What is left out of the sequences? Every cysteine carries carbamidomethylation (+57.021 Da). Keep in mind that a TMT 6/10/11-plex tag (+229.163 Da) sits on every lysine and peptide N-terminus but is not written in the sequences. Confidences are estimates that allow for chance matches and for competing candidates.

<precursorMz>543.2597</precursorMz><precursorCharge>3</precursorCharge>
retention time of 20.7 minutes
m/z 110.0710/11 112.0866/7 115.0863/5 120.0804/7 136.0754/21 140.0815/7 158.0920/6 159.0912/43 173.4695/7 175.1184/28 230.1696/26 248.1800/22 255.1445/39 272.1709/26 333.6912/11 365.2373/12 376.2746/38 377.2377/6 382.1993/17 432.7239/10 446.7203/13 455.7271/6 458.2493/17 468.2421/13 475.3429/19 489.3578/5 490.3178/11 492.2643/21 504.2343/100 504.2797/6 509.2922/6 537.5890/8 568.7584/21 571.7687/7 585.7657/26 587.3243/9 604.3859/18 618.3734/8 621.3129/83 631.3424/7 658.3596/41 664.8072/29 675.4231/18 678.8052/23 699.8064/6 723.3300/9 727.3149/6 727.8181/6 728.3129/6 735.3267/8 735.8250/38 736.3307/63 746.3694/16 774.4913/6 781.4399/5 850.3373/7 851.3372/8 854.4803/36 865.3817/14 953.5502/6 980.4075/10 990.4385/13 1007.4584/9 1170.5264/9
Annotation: 175.1184 -> y1 +R, 272.1709 -> y2 +P, 458.2493 -> y3 +W, 621.3129 -> y4 +Y, 865.3817 -> y6 +ED, 980.4075 -> y7 +D, 568.7584 -> y8^2+ +R, 377.2377 -> b1 +F, 492.2643 -> b2 +D, 382.1993 -> b4^2+ +RD, 446.7203 -> b5^2+ +E, 1007.4584 -> b6 +D, 504.2343 -> b6^2+, 1170.5264 -> b7 +Y, 585.7657 -> b7^2+, 678.8052 -> b8^2+ +W, 158.0920 -> y1-NH3, 255.1445 -> y2-NH3, 631.3424 -> b3-NH3, 746.3694 -> b4-NH3, 990.4385 -> b6-NH3, 537.5890 -> prec-NH3^3+, 112.0866 -> imm(R-NH3), 120.0804 -> imm(F), 136.0754 -> imm(Y), 159.0912 -> imm(W), 230.1696 -> cleaved tag
Best hit: FDRDEDYWPR
Confidence: 99%
Mods: only the fixed ones | Chemical formula: C71[13C]4H103N18[15N]O22 | Theoretical neutral mass: 1626.7630 Da | Error: -3.5 ppm | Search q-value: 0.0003 | Observed mass: 1626.757 Da | Residues the ladder does not order: none

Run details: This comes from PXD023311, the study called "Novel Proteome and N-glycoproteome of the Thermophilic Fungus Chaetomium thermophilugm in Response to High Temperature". The sample material stems from Thermochaetoides thermophila. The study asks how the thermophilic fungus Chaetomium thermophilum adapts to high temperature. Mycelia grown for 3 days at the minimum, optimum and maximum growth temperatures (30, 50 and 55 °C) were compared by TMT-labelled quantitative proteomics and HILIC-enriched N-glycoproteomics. Conditions of this sample: strain: CGMCC 3.17990; material: mycelium; medium: CCM medium; time: 3 days growth; temperature: 30, 50 and 55 °C mixed in one TMT set; fraction: 8. Enzyme: trypsin. Tandem mass spectra were obtained on Q Exactive Plus by means of HCD fragmentation.